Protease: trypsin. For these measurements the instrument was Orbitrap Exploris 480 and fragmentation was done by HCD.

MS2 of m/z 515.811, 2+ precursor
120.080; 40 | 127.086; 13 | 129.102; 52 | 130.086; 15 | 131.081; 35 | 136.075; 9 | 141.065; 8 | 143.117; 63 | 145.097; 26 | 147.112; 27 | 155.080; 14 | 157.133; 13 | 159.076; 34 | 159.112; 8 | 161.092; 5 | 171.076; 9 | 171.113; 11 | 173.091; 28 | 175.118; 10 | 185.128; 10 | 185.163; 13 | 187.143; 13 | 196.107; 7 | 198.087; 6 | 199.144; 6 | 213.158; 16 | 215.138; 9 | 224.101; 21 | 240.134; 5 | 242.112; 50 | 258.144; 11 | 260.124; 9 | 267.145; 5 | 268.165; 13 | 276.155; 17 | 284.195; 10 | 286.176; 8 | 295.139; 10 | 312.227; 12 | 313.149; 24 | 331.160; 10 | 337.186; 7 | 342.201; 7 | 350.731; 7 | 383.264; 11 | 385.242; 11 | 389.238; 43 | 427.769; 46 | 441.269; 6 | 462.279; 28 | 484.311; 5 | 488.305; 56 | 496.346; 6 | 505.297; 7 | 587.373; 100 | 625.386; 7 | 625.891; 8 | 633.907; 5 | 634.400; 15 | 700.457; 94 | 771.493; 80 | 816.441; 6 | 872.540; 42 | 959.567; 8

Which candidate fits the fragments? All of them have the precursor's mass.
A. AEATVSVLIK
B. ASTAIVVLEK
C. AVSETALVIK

Result: B, ASTAIVVLEK. The number of matched b and y ions is 2 for A, 13 for B and 4 for C.

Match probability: 0.99
Explained peaks:
y1-H2O+ 129.10
y1-NH3+ 130.09
a2+ 131.08
b2-H2O+ 141.07
internal TA-CO 145.10
y1+ 147.11
internal TA-H2O 155.08
internal AI-CO 157.13
b2+ 159.08
internal TA 173.09
internal AI 185.13
internal IV-CO 185.16
internal VV 199.14
internal IV 213.16
b3-H2O+ 242.11
y2-H2O+ 258.14
b3+ 260.12
internal TAI-H2O 268.17
y2+ 276.16
internal AIV 284.20
internal TAI 286.18
internal IVV 312.23
b4-H2O+ 313.15
b4+ 331.16
internal VLE 342.20
y6++ 350.73
internal AIVV 383.26
internal TAIV 385.24
y3+ 389.24
y8-H2O++ 427.77
internal VVLE 441.27
y4+ 488.31
y5+ 587.37
y6+ 700.46
y7+ 771.49
y8+ 872.54
y9+ 959.57